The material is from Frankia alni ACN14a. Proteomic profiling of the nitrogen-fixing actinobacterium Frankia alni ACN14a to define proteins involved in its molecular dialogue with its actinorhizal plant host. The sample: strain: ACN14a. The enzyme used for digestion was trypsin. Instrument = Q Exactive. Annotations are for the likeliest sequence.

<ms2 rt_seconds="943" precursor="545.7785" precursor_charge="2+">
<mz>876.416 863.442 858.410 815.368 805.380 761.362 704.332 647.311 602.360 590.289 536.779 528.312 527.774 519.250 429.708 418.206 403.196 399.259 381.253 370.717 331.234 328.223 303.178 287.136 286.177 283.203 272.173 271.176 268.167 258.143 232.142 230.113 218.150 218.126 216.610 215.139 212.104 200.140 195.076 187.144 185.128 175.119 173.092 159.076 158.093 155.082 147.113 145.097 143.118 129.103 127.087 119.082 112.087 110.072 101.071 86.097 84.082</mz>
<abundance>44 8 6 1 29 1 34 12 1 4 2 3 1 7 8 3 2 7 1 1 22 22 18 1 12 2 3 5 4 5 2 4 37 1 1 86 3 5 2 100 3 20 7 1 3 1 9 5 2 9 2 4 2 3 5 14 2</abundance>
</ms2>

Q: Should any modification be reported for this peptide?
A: None to report.

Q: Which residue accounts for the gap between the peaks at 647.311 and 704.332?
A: For a gap of 57.021, the match is glycine (G), with residue mass 57.021.

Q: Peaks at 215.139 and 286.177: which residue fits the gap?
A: The separation is 71.038, consistent with alanine (A) at residue mass 71.037.

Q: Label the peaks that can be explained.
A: a2+ 187.144 | b2+ 215.139 | y10+ 876.416 | y8+ 704.332 | y9+ 805.380 | y1+ 175.119 | y3+ 303.178 | imm L/I 86.097 | y7+ 647.311 | b3+ 286.177 | y10-H2O++ 429.708 | y5+ 519.250 | internal AT 173.092 | y10-H2O+ 858.410 | internal AT-CO 145.097 | y6+ 590.289 | internal ATG 230.113 | b3-H2O+ 268.167 | y4+ 418.206 | y1-NH3+ 158.093 | internal LA 185.128 | internal ATG-H2O 212.104 | precursor-H2O++ 536.779 | y2+ 232.142 | imm R-NH3 112.087 | y9++ 403.196 | internal TG 159.076 | internal AT-H2O 155.082 | y6-NH3++ 287.136

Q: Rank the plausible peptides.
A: TLATGGATDAGR (99%)

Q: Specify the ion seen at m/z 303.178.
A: The identity of the m/z 303.178 peak is y3+: the last 3 residues (AGR), charge 1+.

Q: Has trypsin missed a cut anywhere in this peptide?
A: No, none.